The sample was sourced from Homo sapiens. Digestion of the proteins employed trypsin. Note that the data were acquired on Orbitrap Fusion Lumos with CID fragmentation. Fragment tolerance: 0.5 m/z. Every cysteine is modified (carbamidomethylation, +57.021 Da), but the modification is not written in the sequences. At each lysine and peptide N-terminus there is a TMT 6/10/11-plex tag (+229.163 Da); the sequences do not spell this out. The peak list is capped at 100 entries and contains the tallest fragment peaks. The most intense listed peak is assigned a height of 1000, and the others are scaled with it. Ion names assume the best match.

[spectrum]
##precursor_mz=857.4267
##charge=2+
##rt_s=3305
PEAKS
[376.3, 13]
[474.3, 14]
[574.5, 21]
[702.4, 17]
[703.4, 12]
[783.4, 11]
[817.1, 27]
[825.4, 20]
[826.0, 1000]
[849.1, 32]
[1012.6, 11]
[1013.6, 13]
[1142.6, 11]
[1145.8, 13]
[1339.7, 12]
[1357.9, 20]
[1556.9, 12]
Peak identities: y1 (376.3), b2 (474.3), b4 (702.4)
Proposed sequence: DEVESLM(+15.99)CEK
Probability: 0.90
Calculated mass: 1712.8367 Da
Precursor error: +1.3 ppm
Share of listed intensity explained: 3%
From protein: Serine/threonine-protein kinase N1 (PKN1, Q16512)
Protein positions: 655-664
Organism: Homo sapiens
Order not shown by the fragments: D1-E2, V3-E4, S5-E9